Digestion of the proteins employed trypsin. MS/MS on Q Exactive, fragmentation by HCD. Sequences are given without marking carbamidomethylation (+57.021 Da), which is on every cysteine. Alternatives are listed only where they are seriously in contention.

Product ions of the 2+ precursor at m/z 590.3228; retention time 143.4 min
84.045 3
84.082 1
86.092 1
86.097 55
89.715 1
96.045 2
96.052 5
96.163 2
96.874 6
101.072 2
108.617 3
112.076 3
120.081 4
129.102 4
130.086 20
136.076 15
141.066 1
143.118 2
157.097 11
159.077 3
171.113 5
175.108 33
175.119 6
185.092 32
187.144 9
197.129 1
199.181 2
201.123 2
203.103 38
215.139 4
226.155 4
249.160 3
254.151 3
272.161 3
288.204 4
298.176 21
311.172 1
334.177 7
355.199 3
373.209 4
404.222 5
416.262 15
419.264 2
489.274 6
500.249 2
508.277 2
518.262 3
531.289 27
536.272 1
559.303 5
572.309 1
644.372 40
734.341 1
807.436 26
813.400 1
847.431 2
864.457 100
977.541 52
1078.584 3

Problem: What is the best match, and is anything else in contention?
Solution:
- TTLGYIDQLR (confidence 99%)

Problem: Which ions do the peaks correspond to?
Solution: 175.119 y1, 288.204 y2, 416.262 y3, 531.289 y4, 644.372 y5, 807.436 y6, 404.222 y6^2, 864.457 y7, 977.541 y8, 489.274 y8^2, 1078.584 y9, 203.103 b2, 373.209 b4, 536.272 b5, 847.431 y7-NH3, 185.092 b2-H2O, 298.176 b3-H2O, 355.199 b4-H2O, 518.262 b5-H2O, 175.108 a2, 508.277 a5, 143.118 internal-LG-CO, 171.113 internal-LG, 187.144 internal-TL-CO, 197.129 internal-TL-H2O, 215.139 internal-TL, 254.151 internal-TLG-H2O, 272.161 internal-TLG, 334.177 internal-LGY, 84.045 imm(Q-NH3), 86.097 imm(L/I), 101.072 imm(Q), 136.076 imm(Y)

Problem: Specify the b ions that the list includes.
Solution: b2, b4 and b5.

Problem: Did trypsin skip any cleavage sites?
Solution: None were missed.